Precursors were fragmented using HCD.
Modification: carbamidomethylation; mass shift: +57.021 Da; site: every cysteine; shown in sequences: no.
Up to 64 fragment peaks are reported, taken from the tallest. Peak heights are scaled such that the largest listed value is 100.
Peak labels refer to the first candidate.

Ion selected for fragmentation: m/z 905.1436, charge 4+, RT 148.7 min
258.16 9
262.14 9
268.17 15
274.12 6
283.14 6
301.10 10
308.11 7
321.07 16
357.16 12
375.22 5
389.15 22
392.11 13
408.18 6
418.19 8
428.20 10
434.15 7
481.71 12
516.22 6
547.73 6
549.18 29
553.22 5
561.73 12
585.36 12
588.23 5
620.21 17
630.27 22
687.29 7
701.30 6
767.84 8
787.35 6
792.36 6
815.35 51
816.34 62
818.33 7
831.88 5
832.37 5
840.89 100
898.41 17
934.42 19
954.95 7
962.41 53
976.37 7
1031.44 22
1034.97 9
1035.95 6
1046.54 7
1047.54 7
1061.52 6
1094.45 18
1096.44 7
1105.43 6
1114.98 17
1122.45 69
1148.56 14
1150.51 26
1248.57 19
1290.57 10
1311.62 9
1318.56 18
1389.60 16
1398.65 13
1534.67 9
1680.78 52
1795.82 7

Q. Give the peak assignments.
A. 262.14 is y2, 375.22 is y3, 585.36 is y5, 1061.52 is y8, 1148.56 is y9, 1311.62 is y10, 1398.65 is y11, 792.36 is y14++, 1680.78 is y15, 840.89 is y15++, 1795.82 is y16, 898.41 is y16++, 954.95 is y17++, 1034.97 is y18++, 1114.98 is y19++, 1150.51 is y20++, 1248.57 is y22++, 258.16 is b2, 418.19 is b3, 630.27 is b5, 687.29 is b6, 815.35 is b7, 408.18 is b7++, 962.41 is b8, 481.71 is b8++, 1122.45 is b9, 561.73 is b9++, 1318.56 is b11, 1389.60 is b12, 1105.43 is b9-NH3, 553.22 is b9-NH3++, 934.42 is a8, 1094.45 is a9, 1290.57 is a11, 268.17 is int. PVA, 274.12 is int. CL, 283.14 is int. PGGA, 308.11 is int. FC, 321.07 is int. CC, 357.16 is int. CPV, 389.15 is int. CLD, 392.11 is int. ACC, 428.20 is int. CPVA, 434.15 is int. CCL, 549.18 is int. CCLD, 588.23 is int. PVACC

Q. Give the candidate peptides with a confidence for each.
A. TRCPDGQFCPVACCLDPGGASYSCCRPLLDK, 99%

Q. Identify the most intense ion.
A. m/z 840.89 is due to y15++, that is, the last 15 residues (PGGASYSCCRPLLDK), charge 2+.

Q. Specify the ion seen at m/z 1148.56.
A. The peak at m/z 1148.56 belongs to y9, i.e. the last 9 residues (SCCRPLLDK), charge 1+.

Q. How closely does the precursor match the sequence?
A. The deviation from the calculated m/z of 905.1435 is +0.1 ppm.

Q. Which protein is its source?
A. Progranulin (GRN, P28799), residues 18 to 48.